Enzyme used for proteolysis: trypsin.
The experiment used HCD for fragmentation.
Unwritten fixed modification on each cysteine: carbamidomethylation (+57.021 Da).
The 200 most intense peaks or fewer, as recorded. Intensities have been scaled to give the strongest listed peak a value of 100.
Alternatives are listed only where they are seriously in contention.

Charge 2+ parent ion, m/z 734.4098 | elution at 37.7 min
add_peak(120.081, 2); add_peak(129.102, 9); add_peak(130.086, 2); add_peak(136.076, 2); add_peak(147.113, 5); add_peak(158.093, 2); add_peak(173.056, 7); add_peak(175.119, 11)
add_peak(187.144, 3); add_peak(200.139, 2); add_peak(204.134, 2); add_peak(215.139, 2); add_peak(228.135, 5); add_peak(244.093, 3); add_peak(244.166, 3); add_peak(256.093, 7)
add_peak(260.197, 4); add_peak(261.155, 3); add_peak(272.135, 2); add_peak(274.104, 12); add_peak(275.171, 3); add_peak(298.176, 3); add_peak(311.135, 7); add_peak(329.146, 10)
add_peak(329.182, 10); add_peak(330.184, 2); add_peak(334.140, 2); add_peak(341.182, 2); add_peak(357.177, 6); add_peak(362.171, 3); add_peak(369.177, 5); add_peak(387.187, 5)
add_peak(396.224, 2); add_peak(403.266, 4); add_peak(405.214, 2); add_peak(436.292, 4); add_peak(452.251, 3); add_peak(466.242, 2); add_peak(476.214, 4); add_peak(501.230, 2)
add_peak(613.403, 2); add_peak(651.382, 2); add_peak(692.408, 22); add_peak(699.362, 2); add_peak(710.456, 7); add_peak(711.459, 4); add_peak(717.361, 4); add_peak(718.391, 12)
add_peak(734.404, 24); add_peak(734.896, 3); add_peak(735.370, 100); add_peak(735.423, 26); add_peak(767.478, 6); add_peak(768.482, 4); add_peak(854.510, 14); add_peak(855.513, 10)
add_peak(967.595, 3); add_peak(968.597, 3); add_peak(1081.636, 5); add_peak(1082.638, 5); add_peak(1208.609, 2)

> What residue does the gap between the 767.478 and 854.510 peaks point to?
Between the peaks lies a gap of 87.032, matching serine (S), for which the residue mass is 87.032.

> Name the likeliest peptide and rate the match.
1) (+43.01)-ETLNISGPPLKAGK: secure, 99%

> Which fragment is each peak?
- y1, 147.113
- y2, 204.134
- y3, 275.171
- y4, 403.266
- y6, 613.403
- y7, 710.456
- y8, 767.478
- y9, 854.510
- y10, 967.595
- y11, 1081.636
- b1, 173.056
- b2, 274.104
- b3, 387.187
- b4, 501.230
- y1-H2O, 129.102
- y1-NH3, 130.086
- b2-H2O, 256.093
- b3-H2O, 369.177
- internal-TLN, 329.182
- internal-PPLK, 436.292
- internal-TLN isotope, 330.184
- y7 isotope, 711.459
- y8 isotope, 768.482
- y9 isotope, 855.513
- y10 isotope, 968.597
- y11 isotope, 1082.638

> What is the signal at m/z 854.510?
The ion y9 gives the peak at m/z 854.510; it corresponds to the last 9 residues (SGPPLKAGK), charge 1+.